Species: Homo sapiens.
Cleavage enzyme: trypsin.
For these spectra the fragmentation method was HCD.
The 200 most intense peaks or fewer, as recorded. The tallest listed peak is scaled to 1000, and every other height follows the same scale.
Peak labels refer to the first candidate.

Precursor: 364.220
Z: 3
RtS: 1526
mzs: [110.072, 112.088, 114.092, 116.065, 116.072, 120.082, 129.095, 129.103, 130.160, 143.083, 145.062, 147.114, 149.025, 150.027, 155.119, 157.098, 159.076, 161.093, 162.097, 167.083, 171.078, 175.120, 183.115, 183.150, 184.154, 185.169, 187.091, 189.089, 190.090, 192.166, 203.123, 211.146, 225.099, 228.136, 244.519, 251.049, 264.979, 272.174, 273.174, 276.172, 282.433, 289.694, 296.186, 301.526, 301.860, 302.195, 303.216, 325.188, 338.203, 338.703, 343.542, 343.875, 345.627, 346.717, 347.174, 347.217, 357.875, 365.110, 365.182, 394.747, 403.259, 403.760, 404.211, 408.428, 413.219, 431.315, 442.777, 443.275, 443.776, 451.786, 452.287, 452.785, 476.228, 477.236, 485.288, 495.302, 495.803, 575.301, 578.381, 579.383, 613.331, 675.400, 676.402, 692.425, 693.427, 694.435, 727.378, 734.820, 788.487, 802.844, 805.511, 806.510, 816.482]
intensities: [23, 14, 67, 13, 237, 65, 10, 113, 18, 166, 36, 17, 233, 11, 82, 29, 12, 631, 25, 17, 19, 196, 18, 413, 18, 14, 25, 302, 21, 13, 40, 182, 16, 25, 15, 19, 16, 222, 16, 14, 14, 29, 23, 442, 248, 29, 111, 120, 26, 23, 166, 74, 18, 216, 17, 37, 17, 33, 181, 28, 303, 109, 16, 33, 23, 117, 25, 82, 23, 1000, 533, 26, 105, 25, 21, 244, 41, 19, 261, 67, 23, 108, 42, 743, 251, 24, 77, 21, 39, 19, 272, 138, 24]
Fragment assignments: imm R-17 = 112.088; imm F = 120.082; a2 = 161.093; a2 M+1 = 162.097; b2-18 = 171.078; y1 = 175.120; int. PL-28 = 183.150; int. PL-28 M+1 = 184.154; b2 = 189.089; b2 M+1 = 190.090; int. PL = 211.146; int. LN = 228.136; int. FK = 276.172; y4^2 = 289.694; y7^3 = 301.526; y7^3 M+1 = 301.860; y7^3 M+2 = 302.195; y2 = 303.216; int. PLN = 325.188; y5-17^2 = 338.203; y5-17^2 M+1 = 338.703; y5^2 = 346.717; y5^2 M+1 = 347.217; y6-17^2 = 394.747; y6^2 = 403.259; y6^2 M+1 = 403.760; y3 = 431.315; y7-17^2 = 443.275; y7-17^2 M+1 = 443.776; y7^2 = 451.786; y7^2 M+1 = 452.287; y7^2 M+2 = 452.785; y8^2 = 495.302; y8^2 M+1 = 495.803; y4 = 578.381; y4 M+1 = 579.383; y5-17 = 675.400; y5-17 M+1 = 676.402; y5 = 692.425; y5 M+1 = 693.427; y5 M+2 = 694.435; y6-17 = 788.487; y6 = 805.511; y6 M+1 = 806.510
What it could be:
* TSPLNFKKR: 0.99
Formula: C49H83N15O13 | Source protein: Tyrosine-protein kinase BTK (BTK, Q06187) | Taxon: Homo sapiens | Residues whose order the peaks leave open: none